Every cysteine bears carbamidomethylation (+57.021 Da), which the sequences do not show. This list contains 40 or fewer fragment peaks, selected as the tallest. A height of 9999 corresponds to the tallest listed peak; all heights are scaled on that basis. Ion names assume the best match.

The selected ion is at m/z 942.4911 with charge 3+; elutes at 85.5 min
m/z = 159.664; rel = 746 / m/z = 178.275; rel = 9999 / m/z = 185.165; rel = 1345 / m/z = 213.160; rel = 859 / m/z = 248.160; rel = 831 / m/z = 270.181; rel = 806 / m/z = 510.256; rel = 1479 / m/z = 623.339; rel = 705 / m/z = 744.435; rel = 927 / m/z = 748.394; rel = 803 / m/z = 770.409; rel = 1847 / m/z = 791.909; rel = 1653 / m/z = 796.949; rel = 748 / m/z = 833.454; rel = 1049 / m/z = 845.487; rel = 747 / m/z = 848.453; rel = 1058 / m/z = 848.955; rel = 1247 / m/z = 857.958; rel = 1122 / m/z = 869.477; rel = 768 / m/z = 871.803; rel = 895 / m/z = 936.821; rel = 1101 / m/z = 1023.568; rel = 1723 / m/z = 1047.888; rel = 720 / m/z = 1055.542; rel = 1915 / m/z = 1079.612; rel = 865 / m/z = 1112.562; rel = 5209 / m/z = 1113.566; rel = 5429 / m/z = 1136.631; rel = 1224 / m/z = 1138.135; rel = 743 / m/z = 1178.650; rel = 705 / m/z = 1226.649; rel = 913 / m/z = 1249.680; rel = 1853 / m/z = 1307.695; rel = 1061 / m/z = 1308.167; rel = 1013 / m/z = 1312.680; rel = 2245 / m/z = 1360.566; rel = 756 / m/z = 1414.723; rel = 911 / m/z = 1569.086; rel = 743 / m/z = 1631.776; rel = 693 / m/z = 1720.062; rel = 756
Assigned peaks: y2 +TK at 248.160 | y4 +DF at 510.256 | y5 +I at 623.339 | y6 +F at 770.409 | y7 +V at 869.477 | y9 +GE at 1055.542 | y10 +G at 1112.562 | y12 +SL at 1312.680 | b2 +VL at 213.160 | b3 +G at 270.181 | b9-H2O at 748.394 | b16-H2O²⁺ at 791.909 | b17-H2O²⁺ at 848.453 | a2 at 185.165 | parent-NH3³⁺ at 936.821 | b17-H2O²⁺ 13C at 848.955 | y10 13C at 1113.566
Interpretation: VLGIDGGPGKEELFTSLGGEVFIDFTK [fairly confident, 90%]
Theoretical neutral mass: 2824.4535 Da
Precursor error: -0.7 ppm
Cleavages seen: 10 of 26
Protein match: Alcohol dehydrogenase 2 (ADH2, P00331)
Residues: 198-224
Species: Saccharomyces cerevisiae
Stretches of unproven order: V1-L2, I4-T15, S16-L17, G19-E20, D24-F25, T26-K27

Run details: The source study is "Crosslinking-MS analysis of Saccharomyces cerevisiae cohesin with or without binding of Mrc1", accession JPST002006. The sample material stems from Saccharomyces cerevisiae. Conditions of this sample: material: purified proteins (cohesin, Tof1-Csm3, Chl1); treatment: with Mrc1; extract: size exclusion chromatography crosslink enrichment; fraction: SEC fraction 7. Protein digestion was performed with trypsin. Instrument = Orbitrap Fusion Lumos.